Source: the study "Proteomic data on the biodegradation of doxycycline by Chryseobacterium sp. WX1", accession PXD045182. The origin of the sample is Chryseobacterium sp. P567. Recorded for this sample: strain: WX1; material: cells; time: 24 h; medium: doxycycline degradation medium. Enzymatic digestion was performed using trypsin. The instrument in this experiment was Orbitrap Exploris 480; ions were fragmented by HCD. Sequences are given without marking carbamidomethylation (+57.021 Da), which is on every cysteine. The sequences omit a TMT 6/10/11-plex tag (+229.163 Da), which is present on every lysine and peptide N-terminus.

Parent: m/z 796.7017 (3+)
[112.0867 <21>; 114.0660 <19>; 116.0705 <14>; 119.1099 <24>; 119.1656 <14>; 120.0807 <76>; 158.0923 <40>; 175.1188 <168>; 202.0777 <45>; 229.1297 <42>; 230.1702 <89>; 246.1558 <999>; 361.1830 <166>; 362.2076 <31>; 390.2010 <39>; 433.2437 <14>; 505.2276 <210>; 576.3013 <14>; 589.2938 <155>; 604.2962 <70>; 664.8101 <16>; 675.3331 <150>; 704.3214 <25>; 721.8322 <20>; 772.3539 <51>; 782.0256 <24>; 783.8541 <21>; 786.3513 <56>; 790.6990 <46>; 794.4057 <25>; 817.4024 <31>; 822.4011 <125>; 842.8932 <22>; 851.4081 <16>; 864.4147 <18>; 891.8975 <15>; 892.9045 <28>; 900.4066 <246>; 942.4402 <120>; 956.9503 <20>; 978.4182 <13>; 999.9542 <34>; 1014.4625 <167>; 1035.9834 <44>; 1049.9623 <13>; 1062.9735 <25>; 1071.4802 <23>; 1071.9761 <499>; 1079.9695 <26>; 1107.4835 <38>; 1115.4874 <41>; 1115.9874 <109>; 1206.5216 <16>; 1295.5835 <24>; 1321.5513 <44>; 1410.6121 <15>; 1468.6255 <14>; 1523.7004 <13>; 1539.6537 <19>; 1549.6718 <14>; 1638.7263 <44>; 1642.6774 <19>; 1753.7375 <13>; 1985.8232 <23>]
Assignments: 175.12 y1; 246.16 y2; 361.18 y3; 589.29 y5; 704.32 y6; 817.40 y7; 783.85 y14(2+); 892.90 y16(2+); 942.44 y17(2+); 999.95 y18(2+); 390.20 b1; 505.23 b2; 604.30 b3; 675.33 b4; 822.40 b5; 158.09 y1-NH3; 229.13 y2-NH3; 1549.67 y14-NH3; 362.21 a1; 576.30 a3; 794.41 a5; 790.70 parent-H2O(3+); 112.09 imm. R-NH3; 120.08 imm. F; 230.17 whole tag
Call: CDVAFPSATQNELDLDDAR, carrying a sodium ion in place of a proton (+21.982 Da) at an undetermined site (high)